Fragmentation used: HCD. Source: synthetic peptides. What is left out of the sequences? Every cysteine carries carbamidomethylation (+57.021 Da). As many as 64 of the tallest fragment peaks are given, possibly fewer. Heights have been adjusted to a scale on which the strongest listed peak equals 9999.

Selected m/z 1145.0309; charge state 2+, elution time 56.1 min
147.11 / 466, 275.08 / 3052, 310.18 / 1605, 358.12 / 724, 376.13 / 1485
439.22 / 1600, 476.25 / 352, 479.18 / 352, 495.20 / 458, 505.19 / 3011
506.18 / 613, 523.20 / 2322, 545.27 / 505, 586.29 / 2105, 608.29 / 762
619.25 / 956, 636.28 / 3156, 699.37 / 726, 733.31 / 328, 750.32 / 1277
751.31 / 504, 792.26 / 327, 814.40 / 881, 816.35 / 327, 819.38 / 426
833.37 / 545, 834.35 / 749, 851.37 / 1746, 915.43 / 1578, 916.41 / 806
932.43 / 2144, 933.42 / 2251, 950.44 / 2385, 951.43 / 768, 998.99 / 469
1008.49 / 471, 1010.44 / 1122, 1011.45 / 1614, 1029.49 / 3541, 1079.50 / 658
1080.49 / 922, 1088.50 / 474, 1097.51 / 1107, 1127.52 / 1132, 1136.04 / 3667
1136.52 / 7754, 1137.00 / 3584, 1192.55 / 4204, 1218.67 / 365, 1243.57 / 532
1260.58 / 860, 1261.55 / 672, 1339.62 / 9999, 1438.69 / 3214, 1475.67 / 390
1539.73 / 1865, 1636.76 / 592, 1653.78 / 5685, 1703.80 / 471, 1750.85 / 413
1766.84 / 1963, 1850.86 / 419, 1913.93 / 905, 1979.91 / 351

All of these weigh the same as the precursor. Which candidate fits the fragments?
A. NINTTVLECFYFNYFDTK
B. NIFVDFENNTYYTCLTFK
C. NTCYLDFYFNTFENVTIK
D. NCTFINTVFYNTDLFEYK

Option D, NCTFINTVFYNTDLFEYK. Match counts for b and y ions: 3 for A, 1 for B, 4 for C and 27 for D.

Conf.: confident, 99%
What each peak is:
147.11  y1+ +K
310.18  y2+ +Y
439.22  y3+ +E
586.29  y4+ +F
699.37  y5+ +L
814.40  y6+ +D
1029.49  y8+ +NT
1192.55  y9+ +Y
1339.62  y10+ +F
1438.69  y11+ +V
1539.73  y12+ +T
1653.78  y13+ +N
1766.84  y14+ +I
1913.93  y15+ +F
275.08  b2+ +NC
376.13  b3+ +T
523.20  b4+ +F
636.28  b5+ +I
750.32  b6+ +N
851.37  b7+ +T
950.44  b8+ +V
1097.51  b9+ +F
1260.58  b10+ +Y
1475.67  b12+ +NT
1703.80  b14+ +DL
1850.86  b15+ +F
1979.91  b16+ +E
1636.76  y13-NH3+
998.99  y16-H2O++
358.12  b3-H2O+
505.19  b4-H2O+
619.25  b5-NH3+
833.37  b7-H2O+
834.35  b7-NH3+
932.43  b8-H2O+
933.42  b8-NH3+
1079.50  b9-H2O+
1080.49  b9-NH3+
495.20  a4+
608.29  a5+
1136.04  precursor-H2O++
1136.52  precursor-NH3++
476.25  int. TFIN